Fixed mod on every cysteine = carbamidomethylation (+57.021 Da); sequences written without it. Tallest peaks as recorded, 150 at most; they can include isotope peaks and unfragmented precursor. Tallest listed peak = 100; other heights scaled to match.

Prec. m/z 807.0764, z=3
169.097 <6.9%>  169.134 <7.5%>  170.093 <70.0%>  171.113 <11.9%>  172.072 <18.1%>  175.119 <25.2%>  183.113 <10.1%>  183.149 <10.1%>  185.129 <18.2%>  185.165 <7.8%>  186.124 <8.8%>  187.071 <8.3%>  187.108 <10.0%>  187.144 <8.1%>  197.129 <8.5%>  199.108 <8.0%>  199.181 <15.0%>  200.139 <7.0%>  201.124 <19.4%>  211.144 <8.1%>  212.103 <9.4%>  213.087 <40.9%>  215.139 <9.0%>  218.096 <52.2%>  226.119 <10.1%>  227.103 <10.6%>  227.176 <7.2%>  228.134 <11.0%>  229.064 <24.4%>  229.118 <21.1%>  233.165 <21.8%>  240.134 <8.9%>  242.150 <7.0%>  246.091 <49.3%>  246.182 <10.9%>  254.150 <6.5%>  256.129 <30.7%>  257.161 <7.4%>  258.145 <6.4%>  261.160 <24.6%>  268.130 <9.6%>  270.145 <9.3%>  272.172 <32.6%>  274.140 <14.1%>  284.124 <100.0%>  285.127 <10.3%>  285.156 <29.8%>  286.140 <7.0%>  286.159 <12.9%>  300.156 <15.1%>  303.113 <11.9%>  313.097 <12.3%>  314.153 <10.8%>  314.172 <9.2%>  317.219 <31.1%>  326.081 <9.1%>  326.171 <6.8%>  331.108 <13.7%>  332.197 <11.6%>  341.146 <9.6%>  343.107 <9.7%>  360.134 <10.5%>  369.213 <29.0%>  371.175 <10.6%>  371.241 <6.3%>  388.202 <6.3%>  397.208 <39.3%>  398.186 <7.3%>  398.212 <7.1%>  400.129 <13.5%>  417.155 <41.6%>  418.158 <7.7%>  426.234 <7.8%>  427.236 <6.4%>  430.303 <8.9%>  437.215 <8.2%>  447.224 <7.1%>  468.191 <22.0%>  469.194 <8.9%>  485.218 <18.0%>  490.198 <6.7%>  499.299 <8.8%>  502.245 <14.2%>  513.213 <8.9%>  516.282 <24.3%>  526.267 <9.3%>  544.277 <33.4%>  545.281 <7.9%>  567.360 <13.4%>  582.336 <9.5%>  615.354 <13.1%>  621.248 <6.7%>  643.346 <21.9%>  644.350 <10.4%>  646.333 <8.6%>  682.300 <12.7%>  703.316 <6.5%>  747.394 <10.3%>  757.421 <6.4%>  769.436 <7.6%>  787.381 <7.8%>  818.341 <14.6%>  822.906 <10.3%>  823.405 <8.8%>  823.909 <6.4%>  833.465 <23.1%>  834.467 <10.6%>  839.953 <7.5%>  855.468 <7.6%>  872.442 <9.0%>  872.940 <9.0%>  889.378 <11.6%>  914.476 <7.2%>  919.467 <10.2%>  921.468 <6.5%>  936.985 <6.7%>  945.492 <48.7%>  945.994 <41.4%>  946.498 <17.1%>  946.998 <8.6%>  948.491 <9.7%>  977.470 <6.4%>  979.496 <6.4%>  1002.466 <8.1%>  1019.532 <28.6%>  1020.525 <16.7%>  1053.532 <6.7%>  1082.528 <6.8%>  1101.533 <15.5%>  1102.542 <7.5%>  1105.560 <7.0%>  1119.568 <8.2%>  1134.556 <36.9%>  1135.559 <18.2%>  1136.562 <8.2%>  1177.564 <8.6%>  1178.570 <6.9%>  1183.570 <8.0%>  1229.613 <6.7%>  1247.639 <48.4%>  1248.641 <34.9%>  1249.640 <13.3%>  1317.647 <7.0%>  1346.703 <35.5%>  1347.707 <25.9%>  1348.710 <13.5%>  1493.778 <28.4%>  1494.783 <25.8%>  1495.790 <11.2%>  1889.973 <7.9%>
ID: NMNGLPDALFVIDADHEHIAVK
How sure: very high, 99%
Next best: -
Elemental formula: C107H167N29O33S | Calculated mass: 2418.2002 Da | Error: +3.0 ppm | Intensity explained: 49% | Protein: Small ribosomal subunit protein uS2 (rpsB, B6EK57) | Taxon: Aliivibrio salmonicida | Neutral mass: 2418.207 Da | Residues the ladder does not order: N1-M2, P6-L9, H16-E17, V21-K22
Interpreted peaks: [(246.18, "y2"), (317.22, "y3"), (430.30, "y4"), (567.36, "y5"), (833.47, "y7"), (948.49, "y8"), (1019.53, "y9"), (1134.56, "y10"), (1247.64, "y11"), (1346.70, "y12"), (1493.78, "y13"), (747.39, "y13²⁺"), (1889.97, "y17"), (945.49, "y17²⁺"), (246.09, "b2"), (360.13, "b3"), (417.16, "b4"), (936.99, "y17-NH3²⁺"), (229.06, "b2-NH3"), (343.11, "b3-NH3"), (400.13, "b4-NH3"), (513.21, "b5-NH3"), (218.10, "a2"), (284.12, "internal PDA"), (285.16, "internal NGL"), (300.16, "internal DAL"), (303.11, "internal MNG"), (326.17, "internal LPD"), (332.20, "internal ALF"), (397.21, "internal LPDA"), (447.22, "internal DALF"), (544.28, "internal PDALF"), (643.35, "internal PDALFV"), (285.13, "internal PDA iso1"), (286.16, "internal NGL iso1"), (398.21, "internal LPDA iso1"), (418.16, "b4 iso1"), (545.28, "internal PDALF iso1"), (644.35, "internal PDALFV iso1"), (834.47, "y7 iso1"), (945.99, "y17²⁺ iso1"), (946.50, "y17²⁺ iso2"), (947.00, "y17²⁺ iso3"), (1135.56, "y10 iso1"), (1136.56, "y10 iso2"), (1248.64, "y11 iso1"), (1249.64, "y11 iso2"), (1347.71, "y12 iso1"), (1348.71, "y12 iso2"), (1494.78, "y13 iso1"), (1495.79, "y13 iso2")]

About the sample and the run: Sample species: Aliivibrio salmonicida LFI1238. Conditions of this sample: strain: LFI1238; medium: minimal medium with 1% beta-chitin as sole carbon source; time: mid-exponential phase. For digestion, trypsin was used. Data were collected with HCD fragmentation on Q Exactive.